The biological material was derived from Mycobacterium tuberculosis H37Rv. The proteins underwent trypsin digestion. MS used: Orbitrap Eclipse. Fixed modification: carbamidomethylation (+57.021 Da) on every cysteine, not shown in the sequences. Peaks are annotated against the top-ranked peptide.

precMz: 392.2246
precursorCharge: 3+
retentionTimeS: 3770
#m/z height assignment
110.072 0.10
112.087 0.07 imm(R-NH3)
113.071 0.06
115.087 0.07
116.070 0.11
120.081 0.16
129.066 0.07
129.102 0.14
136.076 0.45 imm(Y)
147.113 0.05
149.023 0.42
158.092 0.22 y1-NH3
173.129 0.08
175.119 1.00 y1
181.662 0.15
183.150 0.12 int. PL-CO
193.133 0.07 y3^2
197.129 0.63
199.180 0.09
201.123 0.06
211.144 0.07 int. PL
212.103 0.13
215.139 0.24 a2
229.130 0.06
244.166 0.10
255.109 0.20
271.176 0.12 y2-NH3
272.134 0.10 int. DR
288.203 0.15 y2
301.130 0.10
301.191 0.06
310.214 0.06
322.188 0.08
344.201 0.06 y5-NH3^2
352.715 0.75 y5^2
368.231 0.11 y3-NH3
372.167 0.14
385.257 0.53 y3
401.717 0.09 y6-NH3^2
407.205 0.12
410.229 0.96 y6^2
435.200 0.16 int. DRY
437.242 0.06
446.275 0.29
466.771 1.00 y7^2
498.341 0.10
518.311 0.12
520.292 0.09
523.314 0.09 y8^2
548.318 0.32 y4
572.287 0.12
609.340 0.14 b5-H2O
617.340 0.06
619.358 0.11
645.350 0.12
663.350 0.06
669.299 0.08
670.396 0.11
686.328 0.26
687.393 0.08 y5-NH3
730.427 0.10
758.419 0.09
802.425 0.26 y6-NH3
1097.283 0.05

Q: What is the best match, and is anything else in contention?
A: ELIDRYPLR
Probability: 0.99
Other contenders: -

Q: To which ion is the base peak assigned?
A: You are looking at y1 at m/z 175.119, which corresponds to the last residue (R), charge 1+.

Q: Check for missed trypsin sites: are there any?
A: 1 in total, after R5.